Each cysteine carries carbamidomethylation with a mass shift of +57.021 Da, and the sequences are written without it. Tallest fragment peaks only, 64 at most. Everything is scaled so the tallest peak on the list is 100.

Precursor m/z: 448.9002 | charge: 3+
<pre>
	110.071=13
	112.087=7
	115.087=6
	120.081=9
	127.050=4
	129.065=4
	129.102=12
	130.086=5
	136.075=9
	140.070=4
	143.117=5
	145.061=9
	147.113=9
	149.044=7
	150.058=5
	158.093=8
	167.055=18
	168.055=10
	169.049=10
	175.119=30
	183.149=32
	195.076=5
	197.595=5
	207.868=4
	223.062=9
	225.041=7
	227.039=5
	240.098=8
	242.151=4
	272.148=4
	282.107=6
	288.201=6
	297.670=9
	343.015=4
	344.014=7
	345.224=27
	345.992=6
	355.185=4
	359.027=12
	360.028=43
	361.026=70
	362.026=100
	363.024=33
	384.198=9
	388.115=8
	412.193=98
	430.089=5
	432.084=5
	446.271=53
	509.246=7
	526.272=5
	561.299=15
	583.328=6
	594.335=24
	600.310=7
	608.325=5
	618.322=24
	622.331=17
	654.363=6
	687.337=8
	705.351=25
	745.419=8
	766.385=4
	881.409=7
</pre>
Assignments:
* 175.119 = y1
* 288.201 = y2
* 345.224 = y3
* 446.271 = y4
* 561.299 = y5
* 618.322 = y6
* 705.351 = y7
* 608.325 = y12^2+
* 158.093 = y1-NH3
* 272.148 = y5-H2O^2+
* 600.310 = y6-H2O
* 687.337 = y7-H2O
* 412.193 = b4-H2O
* 509.246 = b5-H2O
* 622.331 = b6-H2O
* 355.185 = b7-H2O^2+
* 766.385 = b8-H2O
* 881.409 = b9-H2O
* 112.087 = immonium R-NH3
First choice: EGSRPISGDTGLR
Est. probability: 99%
Formula: C54H93N19O21 | Mass error: -0.4 ppm | Bonds covered: 8 of 12 | Stretches of unproven order: G2-I6

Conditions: The protease here was trypsin. Mass spectrometer Q Exactive, fragmentation HCD.